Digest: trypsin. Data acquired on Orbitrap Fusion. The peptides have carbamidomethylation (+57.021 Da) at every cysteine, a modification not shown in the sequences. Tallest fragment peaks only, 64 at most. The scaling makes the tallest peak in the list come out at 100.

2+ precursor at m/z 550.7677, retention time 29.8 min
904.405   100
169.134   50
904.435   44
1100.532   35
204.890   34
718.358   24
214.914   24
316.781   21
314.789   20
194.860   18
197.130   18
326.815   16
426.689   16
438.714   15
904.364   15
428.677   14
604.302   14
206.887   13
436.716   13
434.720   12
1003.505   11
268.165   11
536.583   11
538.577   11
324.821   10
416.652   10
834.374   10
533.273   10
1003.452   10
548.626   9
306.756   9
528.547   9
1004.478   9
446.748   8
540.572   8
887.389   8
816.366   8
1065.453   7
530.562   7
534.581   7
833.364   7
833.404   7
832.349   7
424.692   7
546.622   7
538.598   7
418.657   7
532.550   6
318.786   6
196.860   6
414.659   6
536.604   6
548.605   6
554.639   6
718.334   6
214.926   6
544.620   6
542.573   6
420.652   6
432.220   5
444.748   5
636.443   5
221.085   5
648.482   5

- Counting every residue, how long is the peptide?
  Length: 11 residues.

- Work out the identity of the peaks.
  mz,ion
169.13,a2
197.13,b2
268.17,b3
432.22,y4
533.27,y5
604.30,y6
718.36,y7
833.36,y8
887.39,y9-NH3
904.41,y9
1100.53,precursor

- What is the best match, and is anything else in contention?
  PVADNATEAGR, 99%

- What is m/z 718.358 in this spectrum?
  Ion: y7. m/z: 718.358. Corresponds to the last 7 residues (NATEAGR), charge 1+.

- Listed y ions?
  y4, y5, y6, y7, y8 and y9.

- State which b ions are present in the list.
  b2 and b3.

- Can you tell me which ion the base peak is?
  mz=904.405; ion=y9; description=the last 9 residues (ADNATEAGR), charge 1+